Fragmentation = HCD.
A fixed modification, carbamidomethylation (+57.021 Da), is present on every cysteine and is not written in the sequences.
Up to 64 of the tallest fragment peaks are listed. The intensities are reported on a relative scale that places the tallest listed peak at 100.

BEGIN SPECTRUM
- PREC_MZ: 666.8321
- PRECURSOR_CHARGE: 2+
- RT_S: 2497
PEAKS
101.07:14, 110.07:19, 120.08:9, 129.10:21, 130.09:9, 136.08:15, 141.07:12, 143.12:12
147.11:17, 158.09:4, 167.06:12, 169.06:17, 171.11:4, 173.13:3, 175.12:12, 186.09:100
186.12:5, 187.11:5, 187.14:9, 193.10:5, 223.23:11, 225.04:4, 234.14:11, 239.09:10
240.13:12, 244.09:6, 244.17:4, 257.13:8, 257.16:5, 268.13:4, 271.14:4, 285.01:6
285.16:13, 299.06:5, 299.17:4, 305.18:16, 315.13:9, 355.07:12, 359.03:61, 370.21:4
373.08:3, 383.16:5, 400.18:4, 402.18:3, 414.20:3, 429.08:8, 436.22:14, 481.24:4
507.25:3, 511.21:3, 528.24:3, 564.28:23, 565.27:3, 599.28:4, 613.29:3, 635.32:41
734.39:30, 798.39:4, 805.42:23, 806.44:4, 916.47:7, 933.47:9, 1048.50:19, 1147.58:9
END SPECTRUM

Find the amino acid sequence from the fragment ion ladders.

Precursor at m/z 666.8321 and 2+, hence neutral mass 1331.650 Da.

y series from the C-terminal end, starting value H2O + H+ (19.018):
y1 147.11: +128.09 = K
y2 234.14: +87.03 = S
y3 305.18: +71.04 = A
y4 436.22: +131.04 = M
y5 507.25: +71.03 = A
y6 564.28: +57.03 = G
y7 635.32: +71.04 = A
y8 734.39: +99.07 = V
y9 805.42: +71.03 = A
y10 933.47: +128.05 = Q
y11 1048.50: +115.03 = D
y12 1147.58: +99.08 = V
From the last y ion up to MH+: 185.08 = a gap (could be A + N, or G + Q, in either order)

For the b series, read from the N-terminus and start from a proton (1.007):
b2 186.09: +185.08 = a gap (could be A + N, or G + Q, in either order)
b3 285.16: +99.07 = V
b4 400.18: +115.02 = D
b5 528.24: +128.06 = Q
b6 599.28: +71.04 = A

Sequence with mass gaps: {185.08}VDQAVAGAMASK.

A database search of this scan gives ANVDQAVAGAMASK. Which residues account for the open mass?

AN accounts for the 185.08 gap (calc. 185.080).
Total: 1331.650 Da calculated, 1331.650 Da from the precursor.

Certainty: confident
Ions assigned: y1 +K = 147.11; y2 +S = 234.14; y3 +A = 305.18; y4 +M = 436.22; y5 +A = 507.25; y6 +G = 564.28; y7 +A = 635.32; y8 +V = 734.39; y9 +A = 805.42; y10 +Q = 933.47; y11 +D = 1048.50; y12 +V = 1147.58; b2 +AN = 186.09; b3 +V = 285.16; b4 +D = 400.18; b5 +Q = 528.24; b6 +A = 599.28; y1-H2O = 129.10; y1-NH3 = 130.09; y10-NH3 = 916.47; b2-NH3 = 169.06; b3-NH3 = 268.13; b4-NH3 = 383.16; b5-NH3 = 511.21; a2 = 158.09; a3 = 257.16; int(AV-CO) = 143.12; int(AV) = 171.11; int(DQ) = 244.09; int(QAV) = 299.17; int(DQA) = 315.13; int(QAVA) = 370.21; int(VDQA) = 414.20; Q immonium = 101.07